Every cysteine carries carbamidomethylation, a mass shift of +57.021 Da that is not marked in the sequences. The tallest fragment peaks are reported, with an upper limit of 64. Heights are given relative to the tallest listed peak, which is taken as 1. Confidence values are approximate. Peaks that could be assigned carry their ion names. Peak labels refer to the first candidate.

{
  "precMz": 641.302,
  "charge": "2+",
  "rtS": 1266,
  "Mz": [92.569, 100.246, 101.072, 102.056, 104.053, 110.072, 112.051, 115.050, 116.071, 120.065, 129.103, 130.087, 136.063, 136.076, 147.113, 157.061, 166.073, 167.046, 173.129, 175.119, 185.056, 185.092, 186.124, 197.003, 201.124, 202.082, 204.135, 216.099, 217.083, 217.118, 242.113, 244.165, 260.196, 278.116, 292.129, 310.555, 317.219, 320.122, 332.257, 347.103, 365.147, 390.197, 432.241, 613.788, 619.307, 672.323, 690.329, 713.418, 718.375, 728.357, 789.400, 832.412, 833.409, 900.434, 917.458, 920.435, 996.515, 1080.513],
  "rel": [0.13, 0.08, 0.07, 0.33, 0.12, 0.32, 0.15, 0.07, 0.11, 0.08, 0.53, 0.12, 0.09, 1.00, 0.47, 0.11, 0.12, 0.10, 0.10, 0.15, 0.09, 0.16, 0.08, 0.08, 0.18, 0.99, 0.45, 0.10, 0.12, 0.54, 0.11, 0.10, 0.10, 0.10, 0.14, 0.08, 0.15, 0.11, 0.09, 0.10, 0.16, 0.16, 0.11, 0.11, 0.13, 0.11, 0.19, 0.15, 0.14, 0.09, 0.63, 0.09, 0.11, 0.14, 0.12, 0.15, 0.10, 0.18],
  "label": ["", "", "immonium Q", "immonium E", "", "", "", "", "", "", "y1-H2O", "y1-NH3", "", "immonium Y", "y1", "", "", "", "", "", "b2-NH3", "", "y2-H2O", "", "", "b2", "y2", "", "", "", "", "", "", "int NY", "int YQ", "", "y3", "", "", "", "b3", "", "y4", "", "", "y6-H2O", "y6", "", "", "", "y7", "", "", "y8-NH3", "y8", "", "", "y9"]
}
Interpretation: SNYQVEEDIGK
Estimated probability: 0.99
Matched intensity: 56%
Protein's organism: Homo sapiens

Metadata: The sample is from Homo sapiens. Experimental condition: run type: fraction series; strain: Hep3B; material: cells; health: hepatocellular carcinoma; method: Q Exactive, data-dependent LC-MS/MS; fraction: fraction 13. Spectra were acquired by HCD fragmentation.